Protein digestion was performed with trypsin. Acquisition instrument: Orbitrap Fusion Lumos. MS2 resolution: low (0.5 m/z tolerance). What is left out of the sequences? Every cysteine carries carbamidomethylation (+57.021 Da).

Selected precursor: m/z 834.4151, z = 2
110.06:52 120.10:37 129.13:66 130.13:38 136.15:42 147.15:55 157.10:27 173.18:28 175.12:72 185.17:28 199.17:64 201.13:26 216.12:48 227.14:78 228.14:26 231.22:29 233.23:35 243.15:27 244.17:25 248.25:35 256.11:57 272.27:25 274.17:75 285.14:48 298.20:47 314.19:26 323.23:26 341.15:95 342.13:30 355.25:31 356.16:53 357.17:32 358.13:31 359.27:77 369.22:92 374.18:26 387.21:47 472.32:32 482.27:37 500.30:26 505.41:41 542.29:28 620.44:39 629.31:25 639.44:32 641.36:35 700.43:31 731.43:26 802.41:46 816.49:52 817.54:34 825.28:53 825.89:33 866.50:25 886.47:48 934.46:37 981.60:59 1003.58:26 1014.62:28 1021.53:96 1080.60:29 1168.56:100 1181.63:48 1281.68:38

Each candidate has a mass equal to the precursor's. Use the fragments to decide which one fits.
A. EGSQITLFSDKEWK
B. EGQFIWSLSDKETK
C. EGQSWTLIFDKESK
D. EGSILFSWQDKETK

Option D.

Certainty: secure
Peak identities:
1168.56	y9
1021.53	y8
369.22	b4-H2O
274.17	b3
129.13	y1-H2O
256.11	b3-H2O
147.15	y1
825.28	prec-H2O 2+
387.21	b4
505.41	y4
620.44	y5
1281.68	y10
482.27	b5-H2O
120.10	immonium F
934.46	y7
641.36	y10 2+
248.25	y2
472.32	a5
231.22	y2-NH3
500.30	b5
731.43	y6-NH3
1003.58	y8-H2O
629.31	b6-H2O